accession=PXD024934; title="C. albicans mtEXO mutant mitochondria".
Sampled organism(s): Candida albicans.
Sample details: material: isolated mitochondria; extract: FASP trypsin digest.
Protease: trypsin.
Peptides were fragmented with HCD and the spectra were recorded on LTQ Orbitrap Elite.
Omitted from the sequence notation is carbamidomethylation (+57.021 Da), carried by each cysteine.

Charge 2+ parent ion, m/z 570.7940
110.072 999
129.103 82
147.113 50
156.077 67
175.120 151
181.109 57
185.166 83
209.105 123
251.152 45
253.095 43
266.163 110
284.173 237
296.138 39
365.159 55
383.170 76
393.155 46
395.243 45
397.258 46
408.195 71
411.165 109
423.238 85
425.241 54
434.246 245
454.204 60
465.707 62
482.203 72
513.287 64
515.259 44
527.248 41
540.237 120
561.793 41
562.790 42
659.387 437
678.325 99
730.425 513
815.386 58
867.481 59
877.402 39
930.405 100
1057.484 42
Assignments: immonium H (110.072); y1 (175.120); int. HA-CO (181.109); int. HA (209.105); int. GTH (296.138); a4 (383.170); b4-H2O (393.155); b4 (411.165); y9-H2O++ (425.241); y9++ (434.246); a5 (454.204); b5 (482.203); prec-H2O++ (561.793); y7 (659.387); y8 (730.425); y9 (867.481)
Best candidate: DGTHASGGVLAR
ID confidence: fairly high, 90%
Precursor mass error: +4.5 ppm
Matched intensity: 64%
Backbone bonds with an ion: 4 of 11
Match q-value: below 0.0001
Measured neutral mass: 1139.573 Da
Order taken from the database: D1-T3, S6-A11